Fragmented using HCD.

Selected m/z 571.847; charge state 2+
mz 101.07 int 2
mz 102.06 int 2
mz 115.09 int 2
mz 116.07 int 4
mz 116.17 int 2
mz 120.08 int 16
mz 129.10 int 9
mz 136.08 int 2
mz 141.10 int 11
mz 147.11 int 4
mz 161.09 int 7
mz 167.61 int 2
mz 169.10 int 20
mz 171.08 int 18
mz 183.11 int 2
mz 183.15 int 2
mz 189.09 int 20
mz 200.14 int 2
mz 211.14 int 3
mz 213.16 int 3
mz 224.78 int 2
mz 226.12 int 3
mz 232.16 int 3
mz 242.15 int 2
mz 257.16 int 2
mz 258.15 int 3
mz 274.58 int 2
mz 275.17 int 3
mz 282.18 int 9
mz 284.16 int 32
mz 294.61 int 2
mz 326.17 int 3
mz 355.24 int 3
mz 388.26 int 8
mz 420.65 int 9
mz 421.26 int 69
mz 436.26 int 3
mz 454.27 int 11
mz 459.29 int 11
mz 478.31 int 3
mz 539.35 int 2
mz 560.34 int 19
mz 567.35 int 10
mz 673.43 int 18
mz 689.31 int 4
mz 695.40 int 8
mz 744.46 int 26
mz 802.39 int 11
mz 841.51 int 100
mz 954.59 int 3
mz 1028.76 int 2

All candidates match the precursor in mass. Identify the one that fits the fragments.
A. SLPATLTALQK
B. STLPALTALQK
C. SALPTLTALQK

STLPALTALQK, choice B. The number of matched b and y ions is 6 for A, 10 for B and 6 for C.

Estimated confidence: 99%
Identified fragments: y8 841.51, y8++ 421.26, b3-H2O 284.16, y7 744.46, b2 189.09, internal PA 169.10, y5 560.34, b2-H2O 171.08, y6 673.43, y4 459.29, internal PALTA 454.27, internal PA-CO 141.10, internal PALTAL 567.35, internal LPA 282.18, y1-H2O 129.10, y3 388.26, a2 161.09, y1 147.11, y2-NH3 258.15, y2 275.17, internal LP 211.14, y2-H2O 257.16, Imm-Q 101.07, internal LQ 242.15, internal LP-CO 183.15